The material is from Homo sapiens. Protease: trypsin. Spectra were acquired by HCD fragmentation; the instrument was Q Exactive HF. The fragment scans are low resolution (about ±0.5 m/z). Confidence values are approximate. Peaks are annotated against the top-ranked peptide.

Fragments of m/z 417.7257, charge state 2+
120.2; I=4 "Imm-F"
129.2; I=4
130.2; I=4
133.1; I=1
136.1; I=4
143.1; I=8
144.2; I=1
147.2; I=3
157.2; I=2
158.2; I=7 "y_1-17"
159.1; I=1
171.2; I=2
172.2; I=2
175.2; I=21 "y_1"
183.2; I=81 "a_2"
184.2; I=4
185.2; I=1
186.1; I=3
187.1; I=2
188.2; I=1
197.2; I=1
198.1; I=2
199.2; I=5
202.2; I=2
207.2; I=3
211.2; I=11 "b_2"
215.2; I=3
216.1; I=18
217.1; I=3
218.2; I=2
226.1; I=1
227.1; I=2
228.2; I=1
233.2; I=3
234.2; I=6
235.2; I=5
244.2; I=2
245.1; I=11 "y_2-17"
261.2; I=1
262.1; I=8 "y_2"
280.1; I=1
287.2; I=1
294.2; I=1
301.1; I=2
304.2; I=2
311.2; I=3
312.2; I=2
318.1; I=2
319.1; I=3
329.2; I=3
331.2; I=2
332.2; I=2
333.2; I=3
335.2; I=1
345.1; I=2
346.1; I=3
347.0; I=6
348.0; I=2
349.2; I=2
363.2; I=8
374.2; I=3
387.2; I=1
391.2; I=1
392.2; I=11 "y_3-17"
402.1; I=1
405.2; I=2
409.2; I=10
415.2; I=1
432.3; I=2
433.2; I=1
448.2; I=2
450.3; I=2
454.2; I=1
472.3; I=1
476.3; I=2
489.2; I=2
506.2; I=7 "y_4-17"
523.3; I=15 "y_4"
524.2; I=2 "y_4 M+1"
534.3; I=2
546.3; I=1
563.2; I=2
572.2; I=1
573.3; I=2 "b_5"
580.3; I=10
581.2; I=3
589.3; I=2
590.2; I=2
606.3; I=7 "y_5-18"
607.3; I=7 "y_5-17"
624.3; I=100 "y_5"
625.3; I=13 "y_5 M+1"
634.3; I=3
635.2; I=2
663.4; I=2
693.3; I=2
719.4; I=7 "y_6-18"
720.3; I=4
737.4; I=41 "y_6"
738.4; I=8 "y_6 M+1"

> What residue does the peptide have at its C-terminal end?
Arginine, written R.

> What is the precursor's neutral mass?
M = (m/z − 1.00728) × 2 = 833.437 Da.

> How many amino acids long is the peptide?
A total of 7 residues.

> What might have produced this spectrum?
PITNFSR (high)

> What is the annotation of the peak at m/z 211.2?
Identity of m/z 211.2: b_2 - the first 2 residues (PI), charge 1+.